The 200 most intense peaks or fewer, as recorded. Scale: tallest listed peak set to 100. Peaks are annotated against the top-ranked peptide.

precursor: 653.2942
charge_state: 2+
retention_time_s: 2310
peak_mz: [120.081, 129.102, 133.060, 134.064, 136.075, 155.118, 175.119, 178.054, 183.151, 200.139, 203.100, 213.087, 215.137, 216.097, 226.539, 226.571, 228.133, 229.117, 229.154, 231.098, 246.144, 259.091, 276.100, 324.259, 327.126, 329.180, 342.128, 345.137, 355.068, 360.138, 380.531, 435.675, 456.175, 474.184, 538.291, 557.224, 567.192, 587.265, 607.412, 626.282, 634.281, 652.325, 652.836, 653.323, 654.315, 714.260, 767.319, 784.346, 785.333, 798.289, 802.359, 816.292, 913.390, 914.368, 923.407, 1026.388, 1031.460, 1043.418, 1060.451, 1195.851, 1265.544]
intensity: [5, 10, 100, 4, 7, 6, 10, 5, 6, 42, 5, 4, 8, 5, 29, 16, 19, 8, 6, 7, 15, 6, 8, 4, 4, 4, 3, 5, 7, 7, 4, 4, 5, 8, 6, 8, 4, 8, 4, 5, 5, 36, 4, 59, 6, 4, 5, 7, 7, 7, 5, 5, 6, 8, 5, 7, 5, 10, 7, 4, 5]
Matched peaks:
133.06	y1+
134.06	y1+ M+1
200.14	a2+
213.09	internal TE-H2O
215.14	internal IT
216.10	internal NT
228.13	b2+
229.12	y2-NH3+
231.10	internal TE
246.14	y2+
259.09	internal EE
329.18	b3+
342.13	internal TEE-H2O
345.14	internal ENT
360.14	internal TEE
474.18	internal TEEN
587.27	b5+
784.35	b7-H2O+
785.33	b7-NH3+
802.36	b7+
913.39	b8-H2O+
914.37	b8-NH3+
1043.42	b9-NH3+
1060.45	b9+
Candidate peptides:
  NITEENTEEIN, probability 0.99
Mass error: +0.5 ppm
Share of listed intensity explained: 48%
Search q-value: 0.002
Protein: Reverse gyrase (rgy, A0ABX5QV74)
Residues: 239-249
Specificity: one end was not made by the enzyme
Stretches of unproven order: N1-I2, N6-T7

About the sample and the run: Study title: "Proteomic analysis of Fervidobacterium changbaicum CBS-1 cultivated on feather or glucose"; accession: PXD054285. The analysed material came from Fervidobacterium changbaicum. Sample conditions: strain: CBS-1; genome: CP026721. Protein digestion was performed with trypsin. The peptides were measured on Orbitrap Exploris 480.